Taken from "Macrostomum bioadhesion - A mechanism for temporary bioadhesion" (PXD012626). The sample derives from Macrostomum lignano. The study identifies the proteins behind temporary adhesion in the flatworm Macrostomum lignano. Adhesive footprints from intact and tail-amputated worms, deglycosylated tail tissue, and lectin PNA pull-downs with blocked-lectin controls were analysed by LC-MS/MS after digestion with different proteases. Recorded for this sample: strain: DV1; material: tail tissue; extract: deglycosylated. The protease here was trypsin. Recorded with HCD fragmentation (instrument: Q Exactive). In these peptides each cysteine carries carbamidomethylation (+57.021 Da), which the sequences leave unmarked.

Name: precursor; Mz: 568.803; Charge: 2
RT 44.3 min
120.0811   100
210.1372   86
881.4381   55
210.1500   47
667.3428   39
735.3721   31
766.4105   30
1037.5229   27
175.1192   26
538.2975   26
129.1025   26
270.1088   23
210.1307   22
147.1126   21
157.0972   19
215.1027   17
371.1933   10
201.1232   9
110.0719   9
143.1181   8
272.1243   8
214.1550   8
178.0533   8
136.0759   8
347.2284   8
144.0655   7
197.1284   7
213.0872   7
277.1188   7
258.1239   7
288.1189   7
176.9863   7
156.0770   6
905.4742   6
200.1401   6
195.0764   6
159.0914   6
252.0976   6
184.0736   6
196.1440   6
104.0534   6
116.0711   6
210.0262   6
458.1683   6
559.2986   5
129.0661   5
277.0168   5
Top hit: VGVDVESYLR (high, 99%)
Elemental formula: C50H81N13O17
Calculated mass: 1135.5873 Da
Matched intensity: 34%
Cleavages seen: 7 of 9
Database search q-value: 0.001
Residues whose order the peaks leave open: S7-L9
Annotation: 129.10 = a2, 136.08 = Y immonium, 157.10 = b2, 175.12 = y1, 272.12 = internal GVD, 371.19 = b4, 538.30 = y4, 667.34 = y5, 766.41 = y6, 881.44 = y7, 1037.52 = y9